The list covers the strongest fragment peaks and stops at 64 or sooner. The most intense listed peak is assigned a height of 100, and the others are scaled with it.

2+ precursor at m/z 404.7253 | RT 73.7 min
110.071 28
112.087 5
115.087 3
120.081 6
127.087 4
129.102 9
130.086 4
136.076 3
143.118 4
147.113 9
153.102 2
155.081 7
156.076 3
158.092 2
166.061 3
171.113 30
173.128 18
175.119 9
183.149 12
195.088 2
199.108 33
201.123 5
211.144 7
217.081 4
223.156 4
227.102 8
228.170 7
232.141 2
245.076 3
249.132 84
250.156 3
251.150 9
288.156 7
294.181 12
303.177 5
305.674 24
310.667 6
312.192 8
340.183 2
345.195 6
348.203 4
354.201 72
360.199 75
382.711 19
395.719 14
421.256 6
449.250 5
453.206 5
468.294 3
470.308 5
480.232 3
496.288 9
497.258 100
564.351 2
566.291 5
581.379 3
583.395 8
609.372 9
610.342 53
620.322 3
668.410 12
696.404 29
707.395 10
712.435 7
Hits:
  TPLHGAGR, 0.99
Mods: none; Calculated mass: 807.4351 Da; Precursor error: +1.1 ppm; Matched intensity: 72%; Bonds covered: 7 of 7; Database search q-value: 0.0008; Measured neutral mass: 807.436 Da; Termini: one end was not made by the enzyme
Interpreted peaks: 110.07: immonium H | 112.09: immonium R-NH3 | 158.09: y1-NH3 | 171.11: a2 | 175.12: y1 | 183.15: PL-CO internal | 195.09: HG internal | 199.11: b2 | 211.14: PL internal | 223.16: LH-CO internal | 232.14: y2 | 249.13: y5++ | 251.15: LH internal | 294.18: b3-H2O | 303.18: y3 | 305.67: y6++ | 312.19: b3 | 348.20: PLH internal | 354.20: y7++ | 360.20: y4 | 395.72: precursor-H2O++ | 421.26: a4 | 449.25: b4 | 480.23: y5-NH3 | 497.26: y5 | 610.34: y6 | 707.40: y7

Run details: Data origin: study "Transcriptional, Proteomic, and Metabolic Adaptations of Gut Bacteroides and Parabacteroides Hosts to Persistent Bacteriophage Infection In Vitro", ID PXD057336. Enzymatic digestion was performed using trypsin. Fragmentation: HCD; instrument: Orbitrap Exploris 480.